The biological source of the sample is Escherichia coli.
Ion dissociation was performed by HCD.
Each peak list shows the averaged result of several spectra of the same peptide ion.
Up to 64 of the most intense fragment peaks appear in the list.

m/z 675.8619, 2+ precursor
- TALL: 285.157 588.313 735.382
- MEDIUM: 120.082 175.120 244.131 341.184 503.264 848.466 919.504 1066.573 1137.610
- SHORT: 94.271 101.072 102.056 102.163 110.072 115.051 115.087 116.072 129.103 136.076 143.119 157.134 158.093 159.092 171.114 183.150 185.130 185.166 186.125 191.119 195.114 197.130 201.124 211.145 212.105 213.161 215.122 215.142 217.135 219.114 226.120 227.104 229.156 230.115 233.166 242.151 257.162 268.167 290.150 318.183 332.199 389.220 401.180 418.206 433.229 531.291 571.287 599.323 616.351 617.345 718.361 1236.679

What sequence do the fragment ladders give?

Precursor neutral mass is 1349.709 Da (m/z 675.8619, charge state 2+).

y series, C-terminal residue first, counted from water plus a proton (19.018):
y1 175.120: +156.102 = R
y2 290.150: +115.030 = D
y3 418.206: +128.056 = Q
y4 531.291: +113.085 = L/I
y5 588.313: +57.022 = G
y6 735.382: +147.069 = F
y7 848.466: +113.084 = L/I
y8 919.504: +71.038 = A
y9 1066.573: +147.069 = F
y10 1137.610: +71.037 = A
y11 1236.679: +99.069 = V
From the last y ion up to MH+: 114.04 = perhaps N, or G + G

b series | from N-terminus | start H+ (1.007):
b? 115.051: +114.044 = perhaps N, or G + G
b? 285.157: +170.106 = tentatively A + V, or G + L/I, order unknown
b? 503.264: +218.107 = tentatively A + F, order unknown
b? 616.351: +113.087 = L/I

Sequence with mass gaps: {114.044}VAFALFGLQDR. Each L may be isoleucine.

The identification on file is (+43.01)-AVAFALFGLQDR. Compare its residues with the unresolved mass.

114.044 Da is (+43.01)-A, whose residues add up to 114.043.
Total: 1349.709 Da calculated, 1349.709 Da from the precursor.

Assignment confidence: very strong, 99%
Fragment annotation: 101.072: Q immonium | 115.051: b1 | 120.082: F immonium | 143.119: int VA-CO | 157.134: int AL-CO | 158.093: y1-NH3 | 171.114: int VA | 175.120: y1 | 185.130: int AL | 186.125: a2 | 191.119: int AF-CO | 219.114: int AF | 242.151: int LQ | 257.162: a3 | 285.157: b3 | 290.150: y2 | 318.183: int VAF | 332.199: int FAL | 389.220: int VAFA | 401.180: y3-NH3 | 418.206: y3 | 503.264: b5 | 531.291: y4 | 571.287: y5-NH3 | 588.313: y5 | 616.351: b6 | 617.345: b6 M+1 | 718.361: y6-NH3 | 735.382: y6 | 848.466: y7 | 919.504: y8 | 1066.573: y9 | 1137.610: y10 | 1236.679: y11